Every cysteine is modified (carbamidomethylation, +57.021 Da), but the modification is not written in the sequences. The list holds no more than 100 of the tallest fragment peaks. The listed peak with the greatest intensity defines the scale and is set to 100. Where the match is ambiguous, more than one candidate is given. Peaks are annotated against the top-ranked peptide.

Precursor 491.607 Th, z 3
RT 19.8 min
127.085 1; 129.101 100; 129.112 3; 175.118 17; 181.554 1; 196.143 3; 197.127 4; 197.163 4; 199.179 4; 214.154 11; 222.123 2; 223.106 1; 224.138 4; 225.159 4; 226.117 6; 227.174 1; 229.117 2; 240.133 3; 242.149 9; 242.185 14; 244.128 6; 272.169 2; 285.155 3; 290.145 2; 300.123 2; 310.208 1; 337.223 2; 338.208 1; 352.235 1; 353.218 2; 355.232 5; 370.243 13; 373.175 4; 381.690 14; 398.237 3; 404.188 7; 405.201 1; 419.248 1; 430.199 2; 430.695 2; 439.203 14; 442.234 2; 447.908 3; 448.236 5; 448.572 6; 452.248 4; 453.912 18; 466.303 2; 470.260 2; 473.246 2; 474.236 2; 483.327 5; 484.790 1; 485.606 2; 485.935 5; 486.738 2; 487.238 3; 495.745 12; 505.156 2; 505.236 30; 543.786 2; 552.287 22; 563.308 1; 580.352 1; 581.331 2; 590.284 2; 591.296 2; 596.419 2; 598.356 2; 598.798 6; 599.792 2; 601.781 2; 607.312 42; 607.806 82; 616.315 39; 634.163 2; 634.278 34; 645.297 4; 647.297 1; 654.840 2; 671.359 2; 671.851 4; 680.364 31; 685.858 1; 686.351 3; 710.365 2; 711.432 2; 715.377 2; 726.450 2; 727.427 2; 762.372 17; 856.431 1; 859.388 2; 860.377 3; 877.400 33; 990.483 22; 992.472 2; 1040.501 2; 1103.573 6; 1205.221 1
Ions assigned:
175.118  y1 +R
290.145  y2 +D
404.188  y3 +N
505.236  y4 +T
634.278  y5 +E
762.372  y6 +K
381.690  y6²⁺
877.400  y7 +D
439.203  y7²⁺
990.483  y8 +I
495.745  y8²⁺
1103.573  y9 +L
552.287  y9²⁺
616.315  y10²⁺ +Q
680.364  y11²⁺ +K
453.912  y11³⁺
242.185  b2 +LK
370.243  b3 +Q
483.327  b4 +L
711.432  b6 +ID
484.790  b8²⁺ +KE
373.175  y6-NH3²⁺
859.388  y7-H2O
860.377  y7-NH3
430.199  y7-H2O²⁺
486.738  y8-H2O²⁺
607.312  y10-H2O²⁺
607.806  y10-NH3²⁺
671.359  y11-H2O²⁺
671.851  y11-NH3²⁺
225.159  b2-NH3
352.235  b3-H2O
353.218  b3-NH3
466.303  b4-NH3
485.606  precursor-H2O³⁺
485.935  precursor-NH3³⁺
199.179  int(LI-CO)
214.154  int(QL-CO)
227.174  int(LI)
229.117  int(ID)
242.149  int(QL)
244.128  int(DK)
355.232  int(QLI)
470.260  int(QLID)
129.112  immonium R
487.238  y8-H2O²⁺ iso1
Candidate: LKQLIDKETNDR
ID confidence: firm, 99%
Mods: none
Bonds covered: 11 of 11
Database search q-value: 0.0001
Protein's organism: Homo sapiens
Neutral mass: 1471.799 Da

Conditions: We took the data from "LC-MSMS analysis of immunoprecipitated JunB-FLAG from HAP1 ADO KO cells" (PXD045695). Taxonomy: Homo sapiens. Experimental condition: strain: HAP1; material: cells; genotype: ADO knockout, transfected with JUNB-FLAG plasmid; health: chronic myelogenous leukemia derived cell line; treatment: non-targeting control siRNA; dose: 25 nM siRNA; medium: IMDM; extract: JUNB-FLAG immunoprecipitation (Flag-Trap), Arg-C digest. These are HCD spectra acquired on Orbitrap Eclipse.